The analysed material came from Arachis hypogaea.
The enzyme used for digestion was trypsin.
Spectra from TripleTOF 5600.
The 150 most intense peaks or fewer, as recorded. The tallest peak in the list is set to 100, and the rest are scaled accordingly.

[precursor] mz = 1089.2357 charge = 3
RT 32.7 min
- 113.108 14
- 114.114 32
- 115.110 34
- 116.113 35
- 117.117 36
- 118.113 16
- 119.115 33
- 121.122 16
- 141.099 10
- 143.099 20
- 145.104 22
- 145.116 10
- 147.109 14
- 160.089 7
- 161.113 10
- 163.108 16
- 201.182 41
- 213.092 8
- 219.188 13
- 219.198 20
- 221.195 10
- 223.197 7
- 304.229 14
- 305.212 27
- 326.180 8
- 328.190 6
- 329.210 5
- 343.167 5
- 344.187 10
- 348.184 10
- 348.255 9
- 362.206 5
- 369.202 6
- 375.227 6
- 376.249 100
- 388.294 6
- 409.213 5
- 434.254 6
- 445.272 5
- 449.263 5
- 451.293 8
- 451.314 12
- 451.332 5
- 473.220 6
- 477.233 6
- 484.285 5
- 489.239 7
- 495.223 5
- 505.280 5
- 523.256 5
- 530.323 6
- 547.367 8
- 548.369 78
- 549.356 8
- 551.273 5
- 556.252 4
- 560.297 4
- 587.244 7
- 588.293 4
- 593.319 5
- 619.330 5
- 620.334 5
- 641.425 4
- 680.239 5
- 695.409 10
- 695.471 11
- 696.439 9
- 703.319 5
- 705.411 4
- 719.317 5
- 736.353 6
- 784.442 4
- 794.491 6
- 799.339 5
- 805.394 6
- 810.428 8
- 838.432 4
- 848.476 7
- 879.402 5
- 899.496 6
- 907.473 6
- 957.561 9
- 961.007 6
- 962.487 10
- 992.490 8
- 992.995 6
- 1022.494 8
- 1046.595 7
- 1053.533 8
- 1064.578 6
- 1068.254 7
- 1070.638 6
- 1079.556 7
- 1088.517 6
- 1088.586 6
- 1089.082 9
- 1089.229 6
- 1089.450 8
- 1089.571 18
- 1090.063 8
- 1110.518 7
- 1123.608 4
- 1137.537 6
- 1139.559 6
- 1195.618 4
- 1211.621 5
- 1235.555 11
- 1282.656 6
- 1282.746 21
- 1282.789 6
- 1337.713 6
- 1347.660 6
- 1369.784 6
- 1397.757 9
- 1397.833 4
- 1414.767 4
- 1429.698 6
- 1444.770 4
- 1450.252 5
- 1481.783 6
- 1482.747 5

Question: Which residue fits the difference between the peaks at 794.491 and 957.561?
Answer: It works out to 163.070, which fits tyrosine (Y) (residue mass 163.063).

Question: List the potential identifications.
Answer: {"[iTRAQ8plex]-APM[Oxidation]IDNPDFK[iTRAQ8plex]DDPDLYVFPK[iTRAQ8plex]": "99%"}

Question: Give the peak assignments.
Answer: 451.314 is y1+, 548.369 is y2+, 695.409 is y3+, 794.491 is y4+, 957.561 is y5+, 1070.638 is y6+, 593.319 is y7++, 1282.746 is y8+, 1397.757 is y9+, 1046.595 is y12++, 376.249 is b1+, 848.476 is b5+, 962.487 is b6+, 992.490 is b12++, 784.442 is b5-CH4SO+, 348.255 is a1+, 1089.229 is prec+++, 489.239 is int. PDLY, 587.244 is int. PM[Oxidation]IDN, 588.293 is int. PDLYV, 810.428 is int. DFK[iTRAQ8plex]D, 907.473 is int. PDFK[iTRAQ8plex]D, 1022.494 is int. PDFK[iTRAQ8plex]DD, 305.212 is tag ion, 113.108 is tag reporter, 114.114 is tag reporter, 115.110 is tag reporter, 116.113 is tag reporter, 117.117 is tag reporter, 118.113 is tag reporter, 119.115 is tag reporter, 121.122 is tag reporter, 992.995 is b12++ M+1, 1089.571 is prec+++ M+1

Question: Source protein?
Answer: Calreticulin (Ahy_A09g044816, A0A445BKU9), residues 297 to 316 (not unique: other genes encoding it, 1).

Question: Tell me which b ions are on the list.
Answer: b1, b5, b6 and b12.